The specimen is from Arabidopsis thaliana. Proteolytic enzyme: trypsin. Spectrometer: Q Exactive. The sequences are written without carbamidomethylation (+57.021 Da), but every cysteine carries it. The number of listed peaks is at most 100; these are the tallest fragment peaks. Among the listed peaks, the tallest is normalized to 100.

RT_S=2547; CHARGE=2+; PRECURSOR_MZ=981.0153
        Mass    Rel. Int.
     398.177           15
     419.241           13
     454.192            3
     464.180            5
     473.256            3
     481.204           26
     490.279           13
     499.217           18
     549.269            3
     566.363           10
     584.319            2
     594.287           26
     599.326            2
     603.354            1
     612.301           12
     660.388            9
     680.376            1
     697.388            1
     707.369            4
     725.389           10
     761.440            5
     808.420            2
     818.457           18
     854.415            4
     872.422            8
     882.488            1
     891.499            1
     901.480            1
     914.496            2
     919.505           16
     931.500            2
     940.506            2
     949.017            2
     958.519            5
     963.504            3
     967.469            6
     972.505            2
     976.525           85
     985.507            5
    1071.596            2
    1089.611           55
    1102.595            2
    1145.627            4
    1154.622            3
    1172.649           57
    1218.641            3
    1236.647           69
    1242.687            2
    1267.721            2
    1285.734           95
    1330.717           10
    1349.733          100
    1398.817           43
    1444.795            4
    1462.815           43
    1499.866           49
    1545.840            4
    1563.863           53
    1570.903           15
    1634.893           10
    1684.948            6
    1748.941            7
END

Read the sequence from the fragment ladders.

The neutral mass of the precursor (m/z 981.0153, 2+) is 1960.016 Da.

y ladder, starting at 19.018 for water plus a proton, read from the C-terminus:
y? 419.241: +400.223 = an unassigned stretch
y? 490.279: +71.038 = A
y? 660.388: +170.109 = a gap, perhaps A + V, or G + L/I
y? 761.440: +101.052 = T
y? 818.457: +57.017 = G
y? 919.505: +101.048 = T
y? 976.525: +57.020 = G
y? 1089.611: +113.086 = L/I
y? 1236.647: +147.036 = M(+15.99)
y? 1349.733: +113.086 = L/I
y? 1462.815: +113.082 = L/I
y? 1563.863: +101.048 = T
y? 1634.893: +71.030 = A
y? 1748.941: +114.048 = N
Delta mass, final y ion to intact peptide (MH+): 212.08 = a gap, perhaps D + P

Reading from the N-terminal end, the b series starts at a proton (1.007):
b? 499.217: +498.210 = an unassigned stretch
b? 612.301: +113.084 = L/I
b? 725.389: +113.088 = L/I
b? 872.422: +147.033 = M(+15.99)
b? 985.507: +113.085 = L/I

That gives [212.08 Da]NATLLM(ox)LGTGT[170.109 Da]A[400.223 Da]; these steps do not settle the rest. L is written for L/I.

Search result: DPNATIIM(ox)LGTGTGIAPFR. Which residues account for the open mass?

- DP: calculated 212.080, observed 212.08
- GI: calculated 170.106, observed 170.109
- PFR: calculated 400.222, observed 400.223
Whole peptide: calculated 1960.009 Da, measured 1960.016.

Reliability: 0.99
Interpreted peaks:
419.241  y3
473.256  y4-NH3
481.204  b5-H2O
490.279  y4
499.217  b5
594.287  b6-H2O
612.301  b6
660.388  y6
697.388  a7
707.369  b7-H2O
725.389  b7
761.440  y7
808.420  b8-CH4SO
818.457  y8
854.415  b8-H2O
872.422  b8
914.496  y18-H2O(2+)
919.505  y9
949.017  precursor-CH4SO(2+)
958.519  y10-H2O
972.505  precursor-NH3(2+)
976.525  y10
985.507  b9
1071.596  y11-H2O
1089.611  y11
1172.649  y12-CH4SO
1218.641  y12-H2O
1236.647  y12
1285.734  y13-CH4SO
1349.733  y13
1398.817  y14-CH4SO
1444.795  y14-H2O
1462.815  y14
1499.866  y15-CH4SO
1545.840  y15-H2O
1563.863  y15
1570.903  y16-CH4SO
1634.893  y16
1684.948  y17-CH4SO
1748.941  y17